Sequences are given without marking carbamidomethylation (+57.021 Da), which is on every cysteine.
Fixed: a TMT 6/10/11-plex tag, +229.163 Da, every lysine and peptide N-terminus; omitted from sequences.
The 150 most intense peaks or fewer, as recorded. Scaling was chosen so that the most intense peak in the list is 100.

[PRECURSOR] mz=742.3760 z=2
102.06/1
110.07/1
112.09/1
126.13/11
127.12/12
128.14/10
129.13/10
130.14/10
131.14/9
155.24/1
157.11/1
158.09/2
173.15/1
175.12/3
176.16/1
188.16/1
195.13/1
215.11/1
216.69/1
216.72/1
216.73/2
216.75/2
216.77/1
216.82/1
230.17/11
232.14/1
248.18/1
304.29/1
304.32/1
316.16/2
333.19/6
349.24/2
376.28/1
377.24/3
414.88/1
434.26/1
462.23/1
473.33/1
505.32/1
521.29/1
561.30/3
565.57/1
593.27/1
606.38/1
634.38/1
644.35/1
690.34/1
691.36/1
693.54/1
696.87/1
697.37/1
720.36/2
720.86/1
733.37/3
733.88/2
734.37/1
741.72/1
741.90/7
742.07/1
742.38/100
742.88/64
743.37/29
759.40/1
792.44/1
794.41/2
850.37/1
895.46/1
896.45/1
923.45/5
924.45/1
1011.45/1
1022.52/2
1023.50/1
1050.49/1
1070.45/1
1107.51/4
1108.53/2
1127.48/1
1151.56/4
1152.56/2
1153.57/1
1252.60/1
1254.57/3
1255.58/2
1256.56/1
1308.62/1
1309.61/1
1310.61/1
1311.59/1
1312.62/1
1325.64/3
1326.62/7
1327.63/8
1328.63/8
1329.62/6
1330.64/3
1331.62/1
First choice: FGSLCEVETGR - high, 99%
Elemental formula: C60[13C]4H103N16[15N]O21S | Monoisotopic mass: 1482.7340 Da | Error: +2.3 ppm | Intensity explained: 72% | Cleavages seen: 10 of 10 | Protein match: Agrin (Agrn, P25304) | Protein's organism: Rattus norvegicus | Neutral mass: 1482.737 Da | Residues whose order the peaks leave open: none
Fragment matches: 102.06 immonium E, 112.09 immonium R-NH3, 126.13 reporter ion, 127.12 reporter ion, 128.14 reporter ion, 129.13 reporter ion, 130.14 reporter ion, 131.14 reporter ion, 157.11 y1-H2O, 158.09 y1-NH3, 175.12 y1, 215.11 y2-NH3, 230.17 whole tag, 232.14 y2, 316.16 y3-NH3, 333.19 y3, 349.24 a1, 377.24 b1, 434.26 b2, 462.23 y4, 521.29 b3, 561.30 y5, 606.38 a4, 634.38 b4, 690.34 y6, 733.37 precursor-H2O 2+, 742.38 precursor 2+, 742.88 precursor 2+ 13C, 794.41 b5, 850.37 y7, 895.46 a6, 923.45 b6, 924.45 b6 13C, 1022.52 b7, 1050.49 y9, 1107.51 y10, 1151.56 b8, 1152.56 b8 13C, 1153.57 b8 13C2, 1252.60 b9, 1309.61 b10, 1310.61 b10 13C

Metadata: This sample is of Rattus norvegicus origin. Protease used: trypsin. Fragmentation was carried out by HCD, with Q Exactive HF as the instrument.